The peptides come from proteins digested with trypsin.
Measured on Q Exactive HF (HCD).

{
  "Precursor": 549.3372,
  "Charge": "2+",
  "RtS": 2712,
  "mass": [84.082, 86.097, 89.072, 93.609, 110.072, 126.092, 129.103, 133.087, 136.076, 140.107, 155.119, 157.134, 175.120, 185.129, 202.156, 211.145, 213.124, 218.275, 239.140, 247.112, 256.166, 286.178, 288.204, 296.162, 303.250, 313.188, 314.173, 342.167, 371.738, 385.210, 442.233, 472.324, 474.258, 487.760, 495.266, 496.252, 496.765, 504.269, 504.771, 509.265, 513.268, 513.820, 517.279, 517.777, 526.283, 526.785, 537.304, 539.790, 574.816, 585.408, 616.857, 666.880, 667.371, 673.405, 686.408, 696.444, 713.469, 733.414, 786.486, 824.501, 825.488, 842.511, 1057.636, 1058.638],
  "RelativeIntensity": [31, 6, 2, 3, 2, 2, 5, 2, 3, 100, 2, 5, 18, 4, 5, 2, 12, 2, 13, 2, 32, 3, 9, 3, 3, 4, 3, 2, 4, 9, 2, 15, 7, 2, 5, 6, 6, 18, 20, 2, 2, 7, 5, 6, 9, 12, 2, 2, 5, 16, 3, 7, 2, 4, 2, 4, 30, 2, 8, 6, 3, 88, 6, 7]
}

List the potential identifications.
- AK[Propionyl]EQLK[Propionyl]IR, probability 0.90

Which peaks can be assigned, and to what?
m/z 175.120: y1
m/z 288.204: y2
m/z 472.324: y3
m/z 585.408: y4
m/z 713.469: y5
m/z 842.511: y6
m/z 513.820: y7^2
m/z 256.166: b2
m/z 385.210: b3
m/z 513.268: b4
m/z 696.444: y5-NH3
m/z 824.501: y6-H2O
m/z 825.488: y6-NH3
m/z 239.140: b2-NH3
m/z 286.178: internal-K[Propionyl]E-CO
m/z 296.162: internal-K[Propionyl]E-H2O
m/z 314.173: internal-K[Propionyl]E
m/z 442.233: internal-K[Propionyl]EQ
m/z 86.097: imm L/I

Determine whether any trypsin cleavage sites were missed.
Zero.

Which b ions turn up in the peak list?
b2, b3 and b4.

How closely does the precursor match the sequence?
That is an error of -0.5 ppm, since the calculated m/z is 549.3375.